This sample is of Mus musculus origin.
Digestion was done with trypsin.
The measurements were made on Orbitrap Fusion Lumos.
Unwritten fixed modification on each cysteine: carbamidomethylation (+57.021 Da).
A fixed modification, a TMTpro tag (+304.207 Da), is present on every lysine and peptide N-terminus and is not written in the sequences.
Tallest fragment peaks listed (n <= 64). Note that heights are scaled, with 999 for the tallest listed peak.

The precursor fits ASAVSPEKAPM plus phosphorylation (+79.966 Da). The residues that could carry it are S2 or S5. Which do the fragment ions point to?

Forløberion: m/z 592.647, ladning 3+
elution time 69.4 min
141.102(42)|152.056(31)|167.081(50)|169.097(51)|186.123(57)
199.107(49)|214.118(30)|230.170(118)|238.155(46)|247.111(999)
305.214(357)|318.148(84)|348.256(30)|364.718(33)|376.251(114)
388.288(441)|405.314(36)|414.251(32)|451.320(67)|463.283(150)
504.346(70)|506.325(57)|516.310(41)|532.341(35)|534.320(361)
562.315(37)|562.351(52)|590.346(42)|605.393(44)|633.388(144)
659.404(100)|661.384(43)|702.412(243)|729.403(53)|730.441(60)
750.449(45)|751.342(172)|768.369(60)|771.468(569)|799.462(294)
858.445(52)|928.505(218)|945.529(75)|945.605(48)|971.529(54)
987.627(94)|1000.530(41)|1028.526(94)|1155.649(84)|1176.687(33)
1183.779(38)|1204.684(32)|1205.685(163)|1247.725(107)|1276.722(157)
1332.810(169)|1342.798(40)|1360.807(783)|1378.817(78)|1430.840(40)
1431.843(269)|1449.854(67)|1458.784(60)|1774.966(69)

The ion evidence from b2+ at 463.283, b3+ at 534.320 and b4+ at 633.388 matches a modified S5 and not a modification on S2. S5 is the site: ASAVS[+79.9663]PEKAPM.

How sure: 0.99
Identified fragments: 141.10 [internal-AP-CO] | 169.10 [internal-AP] | 247.11 [y2+] | 305.21 [whole tag] | 318.15 [y3+] | 348.26 [a1+] | 376.25 [b1+] | 463.28 [b2+] | 504.35 [internal-KA] | 506.33 [a3+] | 516.31 [b3-H2O+] | 534.32 [b3+] | 562.35 [internal-EK] | 605.39 [a4+] | 633.39 [b4+] | 659.40 [internal-PEK] | 702.41 [b5-H3PO4+] | 730.44 [internal-PEKA] | 750.45 [y4+] | 799.46 [b6-H3PO4+] | 928.51 [b7-H3PO4+] | 1360.81 [b8-H3PO4+] | 1431.84 [b9-H3PO4+] | 1458.78 [b8+]